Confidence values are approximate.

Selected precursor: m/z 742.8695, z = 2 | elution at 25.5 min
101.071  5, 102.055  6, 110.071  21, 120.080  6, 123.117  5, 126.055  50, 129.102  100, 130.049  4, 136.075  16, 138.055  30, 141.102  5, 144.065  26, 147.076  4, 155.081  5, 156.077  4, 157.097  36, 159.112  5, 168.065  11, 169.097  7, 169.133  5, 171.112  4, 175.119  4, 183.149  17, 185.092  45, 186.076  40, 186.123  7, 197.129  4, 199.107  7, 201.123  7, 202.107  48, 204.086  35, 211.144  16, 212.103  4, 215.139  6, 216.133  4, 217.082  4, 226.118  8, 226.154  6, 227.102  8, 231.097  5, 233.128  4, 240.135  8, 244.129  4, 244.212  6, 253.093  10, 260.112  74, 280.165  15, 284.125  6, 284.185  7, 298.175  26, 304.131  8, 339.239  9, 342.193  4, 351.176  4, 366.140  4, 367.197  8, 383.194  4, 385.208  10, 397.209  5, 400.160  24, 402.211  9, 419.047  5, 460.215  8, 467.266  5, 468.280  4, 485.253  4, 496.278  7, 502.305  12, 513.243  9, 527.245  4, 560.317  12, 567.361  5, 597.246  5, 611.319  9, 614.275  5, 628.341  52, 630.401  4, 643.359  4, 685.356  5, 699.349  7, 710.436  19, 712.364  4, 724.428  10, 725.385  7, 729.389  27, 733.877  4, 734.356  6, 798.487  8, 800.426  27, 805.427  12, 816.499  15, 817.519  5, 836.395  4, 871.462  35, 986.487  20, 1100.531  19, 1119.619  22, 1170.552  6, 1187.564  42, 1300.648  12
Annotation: 628.341 y5, 729.389 y6, 800.426 y7, 871.462 y8, 986.487 y9, 1100.531 y10, 1187.564 y11, 1300.648 y12, 699.349 y13^2, 185.092 b2, 298.175 b3, 385.208 b4, 614.275 b6, 130.049 y1-18, 611.319 y5-17, 712.364 y6-17, 280.165 b3-18, 367.197 b4-18, 597.246 b6-17, 157.097 a2, 734.356 precursor-17^2, 226.118 internal-AAT-18, 244.129 internal-AAT, 527.245 internal-PLSND, 102.055 imm(E)
Best hit: SPLSNDAATPNRLE
Chance of being right: 99%
Elemental formula: C61H101N19O24 | Precursor error: -1.5 ppm | Cleavages seen: 9 of 13 | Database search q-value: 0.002 | Source protein: Glycine-rich cell wall structural protein 1.0-like (LOC103505801, A0A1S3CV22) | Order not shown by the fragments: P10-E14

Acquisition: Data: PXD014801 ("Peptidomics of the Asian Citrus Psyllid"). Source species: Diaphorina citri. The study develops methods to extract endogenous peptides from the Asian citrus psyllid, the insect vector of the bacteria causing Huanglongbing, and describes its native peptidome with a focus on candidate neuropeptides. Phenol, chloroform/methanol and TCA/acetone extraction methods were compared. Protease digestion: not performed. The instrument used was Orbitrap Fusion Lumos.